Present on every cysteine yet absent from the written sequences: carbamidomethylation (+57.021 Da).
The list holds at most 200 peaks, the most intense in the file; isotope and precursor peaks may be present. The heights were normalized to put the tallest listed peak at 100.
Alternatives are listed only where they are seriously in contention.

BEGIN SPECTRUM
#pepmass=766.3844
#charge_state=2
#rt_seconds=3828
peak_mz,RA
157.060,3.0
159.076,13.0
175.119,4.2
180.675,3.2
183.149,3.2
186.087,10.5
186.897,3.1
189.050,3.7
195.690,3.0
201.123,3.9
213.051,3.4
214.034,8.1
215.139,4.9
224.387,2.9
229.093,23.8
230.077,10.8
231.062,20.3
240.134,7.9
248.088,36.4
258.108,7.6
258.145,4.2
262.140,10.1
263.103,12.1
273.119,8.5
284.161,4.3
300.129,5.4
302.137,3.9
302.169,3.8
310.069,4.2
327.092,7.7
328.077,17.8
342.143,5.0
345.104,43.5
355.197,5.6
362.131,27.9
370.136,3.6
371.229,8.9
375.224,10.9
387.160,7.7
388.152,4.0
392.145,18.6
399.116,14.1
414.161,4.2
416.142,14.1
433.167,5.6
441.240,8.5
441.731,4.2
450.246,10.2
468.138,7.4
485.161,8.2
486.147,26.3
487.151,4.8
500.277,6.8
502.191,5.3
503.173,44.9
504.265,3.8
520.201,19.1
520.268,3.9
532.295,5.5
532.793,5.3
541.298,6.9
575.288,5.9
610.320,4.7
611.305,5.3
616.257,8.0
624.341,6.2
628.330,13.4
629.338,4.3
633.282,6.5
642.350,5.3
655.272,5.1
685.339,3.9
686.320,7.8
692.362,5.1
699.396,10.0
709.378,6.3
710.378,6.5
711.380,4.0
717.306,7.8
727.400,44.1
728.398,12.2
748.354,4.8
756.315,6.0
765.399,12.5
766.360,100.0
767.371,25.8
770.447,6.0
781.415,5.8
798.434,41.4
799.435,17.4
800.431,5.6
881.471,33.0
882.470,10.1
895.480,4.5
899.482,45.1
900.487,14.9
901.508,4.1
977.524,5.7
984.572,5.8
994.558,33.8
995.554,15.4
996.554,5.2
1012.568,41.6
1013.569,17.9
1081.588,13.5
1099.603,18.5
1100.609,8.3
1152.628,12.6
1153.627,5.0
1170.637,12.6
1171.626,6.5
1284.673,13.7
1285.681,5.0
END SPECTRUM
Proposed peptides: {"KEIEQVATISANND": "99%"}
Mods: none | Elemental formula: C63H106N18O26 | Precursor error: +1.1 ppm | Bond coverage: 11 of 13 | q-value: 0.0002 | Source protein: Chaperonin GroEL (groEL, O67943) | Residues: 142-155 | Cleavage: one end was not made by the enzyme
Matched peaks:
int. SA: 159.076
int. AN: 186.087
int. IS: 201.123
int. TI: 215.139
int. NN: 229.093
y2-H2O: 230.077
y2-NH3: 231.062
b2-H2O: 240.134
y2: 248.088
int. EQ: 258.108
b2: 258.145
int. SAN: 273.119
int. TIS-H2O: 284.161
int. ANN: 300.129
int. TIS: 302.169
y3-NH3: 345.104
y3: 362.131
b3: 371.229
int. SANN: 387.160
y4-NH3: 416.142
y4: 433.167
b8-H2O++: 441.240
b8-NH3++: 441.731
b8++: 450.246
b4: 500.277
y5-H2O: 502.191
y5-NH3: 503.173
y5: 520.201
b10-H2O++: 541.298
b5-H2O: 610.320
b5-NH3: 611.305
y6-NH3: 616.257
b5: 628.330
b5 13C: 629.338
y6: 633.282
b6-NH3: 710.378
b6-NH3 13C: 711.380
y7-NH3: 717.306
b6: 727.400
b6 13C: 728.398
a7: 770.447
b7-NH3: 781.415
b7: 798.434
b7 13C: 799.435
b8-H2O: 881.471
b8-H2O 13C: 882.470
b8: 899.482
b8 13C: 900.487
a9: 984.572
b9-H2O: 994.558
b9-H2O 13C: 995.554
b9-H2O 13C2: 996.554
b9: 1012.568
b9 13C: 1013.569
b10-H2O: 1081.588
b10: 1099.603
b10 13C: 1100.609
b11-H2O: 1152.628
b11-H2O 13C: 1153.627
b11: 1170.637
b12: 1284.673
b12 13C: 1285.681

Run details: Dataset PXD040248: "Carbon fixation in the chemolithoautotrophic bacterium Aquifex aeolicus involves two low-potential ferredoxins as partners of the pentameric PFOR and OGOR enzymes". This one is from Aquifex aeolicus. Recorded for this sample: strain: VF5; material: cells; medium: SME mineral medium with thiosulfate under H2/CO2; time: late exponential phase; extract: total protein extract (5% SDS), S-Trap digestion. Digestion enzyme: trypsin. Tandem mass spectra were obtained on Q Exactive by means of HCD fragmentation.